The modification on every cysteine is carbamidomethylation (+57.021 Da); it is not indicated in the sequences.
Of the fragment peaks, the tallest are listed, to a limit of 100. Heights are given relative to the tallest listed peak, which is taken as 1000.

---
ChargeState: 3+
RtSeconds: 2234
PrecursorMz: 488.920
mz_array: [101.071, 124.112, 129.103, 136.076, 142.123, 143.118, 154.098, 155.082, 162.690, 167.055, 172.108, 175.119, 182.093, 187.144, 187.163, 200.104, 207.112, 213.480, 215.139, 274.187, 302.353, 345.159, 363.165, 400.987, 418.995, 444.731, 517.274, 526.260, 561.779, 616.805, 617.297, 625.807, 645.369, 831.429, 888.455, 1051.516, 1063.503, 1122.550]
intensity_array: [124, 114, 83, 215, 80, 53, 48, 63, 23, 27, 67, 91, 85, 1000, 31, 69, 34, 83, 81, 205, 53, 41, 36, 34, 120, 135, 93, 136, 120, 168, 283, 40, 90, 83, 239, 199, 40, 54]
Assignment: TIQAYGGEKNEVR [0.99]
Modifications: none | Formula: C62H101N19O22 | Backbone bonds with an ion: 9 of 12 | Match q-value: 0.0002 | Neutral mass: 1463.738 Da
Fragment ions: 101.071 (imm. Q), 136.076 (imm. Y), 172.108 (int. QA-CO), 175.119 (y1), 187.144 (a2), 200.104 (int. QA), 215.139 (b2), 274.187 (y2), 363.165 (int. QAY), 444.731 (y8++), 517.274 (y4), 526.260 (y9++), 561.779 (y10++), 616.805 (y11-H2O++), 617.297 (b6-NH3), 625.807 (y11++), 645.369 (y5), 831.429 (y7), 888.455 (y8), 1051.516 (y9), 1122.550 (y10)

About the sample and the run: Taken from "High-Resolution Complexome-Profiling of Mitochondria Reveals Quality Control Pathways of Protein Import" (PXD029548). Origin (species): Saccharomyces cerevisiae. Enzyme: trypsin. For these measurements the instrument was Orbitrap Exploris 480.